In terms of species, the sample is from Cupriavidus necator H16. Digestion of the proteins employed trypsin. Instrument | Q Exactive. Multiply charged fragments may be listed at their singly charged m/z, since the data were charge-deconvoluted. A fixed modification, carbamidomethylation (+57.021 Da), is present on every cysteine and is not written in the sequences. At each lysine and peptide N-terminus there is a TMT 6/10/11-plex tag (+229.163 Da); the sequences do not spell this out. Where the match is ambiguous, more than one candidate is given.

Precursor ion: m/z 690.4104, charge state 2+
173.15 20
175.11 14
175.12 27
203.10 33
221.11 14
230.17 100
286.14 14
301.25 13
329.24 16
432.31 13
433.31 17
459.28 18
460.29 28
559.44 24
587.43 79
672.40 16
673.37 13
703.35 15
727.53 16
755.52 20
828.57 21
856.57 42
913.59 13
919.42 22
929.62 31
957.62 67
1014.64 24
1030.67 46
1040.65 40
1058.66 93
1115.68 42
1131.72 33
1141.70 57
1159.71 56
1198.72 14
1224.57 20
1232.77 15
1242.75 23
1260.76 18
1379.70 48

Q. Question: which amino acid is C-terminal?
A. The residue is threonine (T).

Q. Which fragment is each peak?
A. y2 +TT (221.11) | b1 +K (587.43) | b3 +PA (755.52) | b4 +T (856.57) | b5 +T (957.62) | b6 +T (1058.66) | b7 +T (1159.71) | b8 +T (1260.76) | y2-H2O (203.10) | b6-H2O (1040.65) | b7-H2O (1141.70) | b8-H2O (1242.75) | a1 (559.44) | a3 (727.53) | a4 (828.57) | a5 (929.62) | a6 (1030.67) | a7 (1131.72) | a8 (1232.77) | whole tag (230.17)

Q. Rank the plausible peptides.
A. KPATTTTTT
Confidence: 0.99
Also possible: none close

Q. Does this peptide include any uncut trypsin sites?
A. No, none.

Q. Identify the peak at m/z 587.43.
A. The signal at m/z 587.43 corresponds to b1, namely the first residue (K), charge 1+.

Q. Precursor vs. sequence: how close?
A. The calculated value is m/z 690.4109, and the resulting error is -0.8 ppm.